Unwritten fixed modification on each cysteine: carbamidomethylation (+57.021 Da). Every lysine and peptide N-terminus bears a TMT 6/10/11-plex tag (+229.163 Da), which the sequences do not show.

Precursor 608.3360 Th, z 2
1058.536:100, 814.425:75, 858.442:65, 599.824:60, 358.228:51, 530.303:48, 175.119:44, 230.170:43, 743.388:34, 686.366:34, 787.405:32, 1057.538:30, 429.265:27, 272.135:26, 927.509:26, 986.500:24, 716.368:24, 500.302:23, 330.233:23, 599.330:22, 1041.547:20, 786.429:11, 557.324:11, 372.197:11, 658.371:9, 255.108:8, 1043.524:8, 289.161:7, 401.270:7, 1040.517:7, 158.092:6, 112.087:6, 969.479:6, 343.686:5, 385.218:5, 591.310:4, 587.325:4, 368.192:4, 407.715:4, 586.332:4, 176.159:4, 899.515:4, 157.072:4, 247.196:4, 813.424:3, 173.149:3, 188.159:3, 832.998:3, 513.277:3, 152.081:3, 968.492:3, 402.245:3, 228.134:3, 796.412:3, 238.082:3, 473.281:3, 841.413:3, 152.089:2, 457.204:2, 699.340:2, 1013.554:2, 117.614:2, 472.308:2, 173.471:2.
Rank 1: QAAGEGAINR [confident, 99%]
Theoretical neutral mass: 1214.6570 Da; Share of listed intensity explained: 74%; Bonds covered: 9 of 9; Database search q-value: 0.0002; Protein match: Importin subunit alpha (CTHT_0052900, G0SDT2); Organism: Chaetomium thermophilum
Annotation:
1058.536:100 unassigned, 814.425:75 b(7), 858.442:65 y(9), 599.824:60 p-NH3++, 358.228:51 b(1), 530.303:48 y(5), 175.119:44 y(1), 230.170:43 tag ion, 743.388:34 b(6), 686.366:34 b(5), 787.405:32 y(8), 1057.538:30 unassigned, 429.265:27 b(2), 272.135:26 y(2)-NH3, 927.509:26 b(8), 986.500:24 unassigned, 716.368:24 y(7), 500.302:23 b(3), 330.233:23 a(1), 599.330:22 p-H2O++, 1041.547:20 b(9), 786.429:11 a(7), 557.324:11 b(4), 372.197:11 unassigned, 658.371:9 a(5), 255.108:8 unassigned, 1043.524:8 unassigned, 289.161:7 y(2), 401.270:7 a(2), 1040.517:7 unassigned, 158.092:6 y(1)-NH3, 112.087:6 R-NH3 immonium, 969.479:6 unassigned, 343.686:5 unassigned, 385.218:5 y(3)-NH3, 591.310:4 unassigned, 587.325:4 unassigned, 368.192:4 unassigned, 407.715:4 unassigned, 586.332:4 unassigned, 176.159:4 unassigned, 899.515:4 a(8), 157.072:4 unassigned, 247.196:4 unassigned, 813.424:3 unassigned, 173.149:3 unassigned, 188.159:3 unassigned, 832.998:3 unassigned, 513.277:3 y(5)-NH3, 152.081:3 unassigned, 968.492:3 unassigned, 402.245:3 y(3), 228.134:3 int. IN, 796.412:3 b(7)-H2O, 238.082:3 unassigned, 473.281:3 y(4), 841.413:3 y(9)-NH3, 152.089:2 unassigned, 457.204:2 unassigned, 699.340:2 y(7)-NH3, 1013.554:2 a(9), 117.614:2 unassigned, 472.308:2 a(3), 173.471:2 unassigned.

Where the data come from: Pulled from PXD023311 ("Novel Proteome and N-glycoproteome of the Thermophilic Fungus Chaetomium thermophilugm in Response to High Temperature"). Sampled organism(s): Thermochaetoides thermophila. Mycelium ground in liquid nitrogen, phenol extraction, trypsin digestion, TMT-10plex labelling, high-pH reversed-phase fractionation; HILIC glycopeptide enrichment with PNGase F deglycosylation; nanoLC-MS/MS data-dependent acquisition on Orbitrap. Experimental condition: strain: CGMCC 3.17990; material: mycelium; medium: CCM medium; time: 3 days growth; temperature: 30, 50 and 55 °C mixed in one TMT set; fraction: 9. The peptides come from proteins digested with trypsin. Spectra were acquired by HCD fragmentation; the instrument was Q Exactive Plus.